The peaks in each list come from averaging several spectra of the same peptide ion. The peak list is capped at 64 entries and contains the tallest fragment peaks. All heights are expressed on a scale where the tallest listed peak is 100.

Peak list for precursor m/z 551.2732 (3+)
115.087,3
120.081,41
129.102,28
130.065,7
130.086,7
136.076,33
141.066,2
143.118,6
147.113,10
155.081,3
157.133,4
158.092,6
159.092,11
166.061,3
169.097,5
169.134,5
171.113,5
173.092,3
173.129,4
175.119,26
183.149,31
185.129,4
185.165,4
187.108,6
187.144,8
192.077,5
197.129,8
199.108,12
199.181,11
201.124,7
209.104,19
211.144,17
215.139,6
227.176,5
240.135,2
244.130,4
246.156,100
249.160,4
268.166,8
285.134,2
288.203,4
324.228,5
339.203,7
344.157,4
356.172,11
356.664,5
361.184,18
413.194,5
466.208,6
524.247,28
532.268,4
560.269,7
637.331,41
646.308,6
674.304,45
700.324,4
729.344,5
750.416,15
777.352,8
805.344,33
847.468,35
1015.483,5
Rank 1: AHFGFNMPILYN[+0.9840]AR
P(correct): 0.99
Modified residues: deamidation on N12
Molecular formula: C77H110N20O19S
Protein: Glyoxylate/hydroxypyruvate reductase B (ghrB, P37666)
Stretches of unproven order: A1-H2, F5-N6
Annotation: 175.12 [y1], 246.16 [y2], 361.18 [y3], 524.25 [y4], 637.33 [y5], 750.42 [y6], 847.47 [y7], 209.10 [b2], 356.17 [b3], 413.19 [b4], 674.30 [b6], 805.34 [b7], 1015.48 [b9], 158.09 [y1-NH3], 344.16 [y3-NH3], 646.31 [a6], 777.35 [a7], 183.15 [int PI-CO], 199.18 [int IL-CO], 211.14 [int PI], 227.18 [int IL], 285.13 [int HF], 324.23 [int PIL], 466.21 [int FGFN], 120.08 [imm(F)], 136.08 [imm(Y)]

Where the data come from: The biological material was derived from Escherichia coli. Fragmentation was done with HCD.